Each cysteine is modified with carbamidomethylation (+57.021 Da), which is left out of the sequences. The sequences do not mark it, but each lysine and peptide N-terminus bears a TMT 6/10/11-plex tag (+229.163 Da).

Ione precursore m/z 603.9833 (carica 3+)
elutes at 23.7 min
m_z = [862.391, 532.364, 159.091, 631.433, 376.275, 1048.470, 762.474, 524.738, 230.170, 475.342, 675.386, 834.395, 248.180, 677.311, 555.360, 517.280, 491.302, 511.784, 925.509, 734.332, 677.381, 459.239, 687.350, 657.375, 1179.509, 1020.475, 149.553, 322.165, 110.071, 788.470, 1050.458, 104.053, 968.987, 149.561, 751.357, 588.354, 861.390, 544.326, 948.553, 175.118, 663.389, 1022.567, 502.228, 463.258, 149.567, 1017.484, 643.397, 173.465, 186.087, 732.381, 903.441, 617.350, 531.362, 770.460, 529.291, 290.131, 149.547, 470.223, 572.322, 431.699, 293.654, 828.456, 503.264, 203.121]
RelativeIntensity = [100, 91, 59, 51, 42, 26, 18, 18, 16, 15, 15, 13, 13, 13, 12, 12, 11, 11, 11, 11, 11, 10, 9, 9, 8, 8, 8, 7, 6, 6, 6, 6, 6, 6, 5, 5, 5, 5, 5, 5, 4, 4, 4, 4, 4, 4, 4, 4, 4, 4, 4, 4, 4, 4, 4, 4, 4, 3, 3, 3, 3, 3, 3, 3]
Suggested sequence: TGECGQWMVGVK - 99%
Molecular formula: C73[13C]8H130N18[15N]2O22S2
Monoisotopic mass: 1808.9319 Da
Precursor error: -2.1 ppm
Intensity explained: 64%
Backbone bonds with an ion: 9 of 11
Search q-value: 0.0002
Protein: Protein transport protein SEC31 (CTHT_0002660, G0RZE3)
Protein positions: 1214-1225
Taxon: Chaetomium thermophilum
Observed mass: 1808.928 Da
Stretches of unproven order: T1-E3
What each peak is: {"862.391": "b6", "532.364": "y3", "159.091": "Imm-W", "631.433": "y4", "376.275": "y1", "1048.470": "b7", "762.474": "y5", "230.170": "tag ion", "475.342": "y2", "834.395": "a6", "677.311": "b4", "517.280": "b3", "734.332": "b5", "1179.509": "b8", "1020.475": "a7", "104.053": "Imm-M", "948.553": "y6", "186.087": "int GQ"}

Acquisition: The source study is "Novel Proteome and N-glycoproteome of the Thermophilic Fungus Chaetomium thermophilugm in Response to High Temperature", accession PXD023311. Sample organism: Thermochaetoides thermophila. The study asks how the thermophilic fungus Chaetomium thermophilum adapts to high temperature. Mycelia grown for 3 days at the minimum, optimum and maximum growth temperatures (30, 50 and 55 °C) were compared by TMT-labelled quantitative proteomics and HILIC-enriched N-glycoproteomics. Experimental condition: strain: CGMCC 3.17990; material: mycelium; medium: CCM medium; time: 3 days growth; temperature: 30, 50 and 55 °C mixed in one TMT set; fraction: 10. The peptides come from proteins digested with trypsin. Note that the data were acquired on Q Exactive Plus with HCD fragmentation.